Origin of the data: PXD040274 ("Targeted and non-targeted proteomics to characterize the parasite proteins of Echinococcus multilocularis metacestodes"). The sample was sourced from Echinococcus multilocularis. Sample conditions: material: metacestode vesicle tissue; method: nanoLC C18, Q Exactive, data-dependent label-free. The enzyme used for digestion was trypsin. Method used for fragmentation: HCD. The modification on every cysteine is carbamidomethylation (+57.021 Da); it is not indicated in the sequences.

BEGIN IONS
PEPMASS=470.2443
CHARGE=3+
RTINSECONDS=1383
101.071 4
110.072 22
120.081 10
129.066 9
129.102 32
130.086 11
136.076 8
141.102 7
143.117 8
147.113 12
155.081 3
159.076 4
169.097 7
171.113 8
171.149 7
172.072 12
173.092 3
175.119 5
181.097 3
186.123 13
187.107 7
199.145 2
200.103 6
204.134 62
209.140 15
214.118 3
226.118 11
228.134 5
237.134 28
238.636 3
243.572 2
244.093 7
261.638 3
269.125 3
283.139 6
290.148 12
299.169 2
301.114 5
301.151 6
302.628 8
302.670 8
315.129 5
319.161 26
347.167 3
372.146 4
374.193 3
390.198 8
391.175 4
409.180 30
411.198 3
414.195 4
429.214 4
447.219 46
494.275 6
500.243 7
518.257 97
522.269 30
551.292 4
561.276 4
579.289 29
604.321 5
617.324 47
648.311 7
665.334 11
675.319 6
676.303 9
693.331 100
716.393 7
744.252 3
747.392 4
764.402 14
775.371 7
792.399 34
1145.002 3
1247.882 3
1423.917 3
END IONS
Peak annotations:
101.07 int(AG-CO)
110.07 Imm-H
129.07 int(AG)
129.10 y1-H2O
130.09 y1-NH3
143.12 int(LG-CO)
147.11 y1
171.11 int(LG)
171.15 int(VV-CO)
172.07 int(GN)
186.12 y2-H2O
187.11 y2-NH3
199.15 int(VV)
200.10 int(AGA)
204.13 y2
209.14 a2
214.12 int(NV)
228.13 int(VAG)
237.13 b2
244.09 int(GAD)
261.64 b5^2
290.15 b6^2
299.17 int(VAGA)
301.11 int(GADG)
301.15 y3-H2O
315.13 int(AGAD)
319.16 y3
347.17 b7^2
390.20 y4
391.18 b4-H2O
409.18 b4
447.22 y5
494.28 a5
500.24 y6-H2O
518.26 y6
522.27 b5
551.29 a6
561.28 b6-H2O
579.29 b6
617.32 y7
665.33 a7
675.32 b7-H2O
676.30 b7-NH3
693.33 b7
716.39 y8
764.40 a8
775.37 b8-NH3
792.40 b8
Potential peptides:
1) HVGDLGNVVAGADGK [99%]
Molecular formula: C59H97N19O21
Precursor error: +0.3 ppm
Measured neutral mass: 1407.711 Da